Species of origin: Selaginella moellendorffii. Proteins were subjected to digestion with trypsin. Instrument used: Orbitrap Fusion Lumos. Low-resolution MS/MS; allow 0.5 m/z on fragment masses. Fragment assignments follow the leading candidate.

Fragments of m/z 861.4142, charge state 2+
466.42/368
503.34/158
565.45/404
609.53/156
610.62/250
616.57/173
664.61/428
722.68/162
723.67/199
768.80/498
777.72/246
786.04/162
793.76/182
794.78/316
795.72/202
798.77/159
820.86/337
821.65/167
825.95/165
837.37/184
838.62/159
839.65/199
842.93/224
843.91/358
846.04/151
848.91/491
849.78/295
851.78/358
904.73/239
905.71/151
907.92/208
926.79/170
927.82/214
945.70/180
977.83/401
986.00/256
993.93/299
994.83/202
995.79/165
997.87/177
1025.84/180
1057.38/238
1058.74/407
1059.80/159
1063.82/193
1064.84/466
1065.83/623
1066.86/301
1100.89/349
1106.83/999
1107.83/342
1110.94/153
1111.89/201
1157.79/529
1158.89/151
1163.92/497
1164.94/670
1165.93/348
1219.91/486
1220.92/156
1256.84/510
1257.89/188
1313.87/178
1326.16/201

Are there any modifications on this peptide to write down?
No reportable modification.

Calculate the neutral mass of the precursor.
With 1.00728 as the proton mass, (m/z − 1.00728) × 2 = 1720.814 Da.

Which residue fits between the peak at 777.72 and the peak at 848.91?
gap=71.19; residue=alanine (A); residue mass=71.04

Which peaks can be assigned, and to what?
{"y4": 466.42, "b5": 503.34, "y5": 565.45, "y11^2": 610.62, "b6": 616.57, "y6": 664.61, "y7": 777.72, "y8": 848.91, "y8+i": 849.78, "b9": 945.70, "y9": 977.83, "b10": 1058.74, "b10+i": 1059.80, "y10": 1106.83, "y10+i": 1107.83, "b11": 1157.79, "b11+i": 1158.89, "y11": 1219.91, "y11+i": 1220.92, "b12": 1256.84, "b12+i": 1257.89, "b13": 1313.87}

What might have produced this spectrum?
DSDNAIEEALVVGDFK
Conf.: near certain, 99%

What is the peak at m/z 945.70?
That peak, m/z 945.70, is b9: the first 9 residues (DSDNAIEEA), charge 1+.

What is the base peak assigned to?
m/z 1106.83, ion y10, the last 10 residues (EEALVVGDFK), charge 1+.

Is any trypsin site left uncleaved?
No missed sites.

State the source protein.
Uncharacterized protein (SELMODRAFT_233891, D8SFH3), residues 511 to 526 (shared; other genes: 1).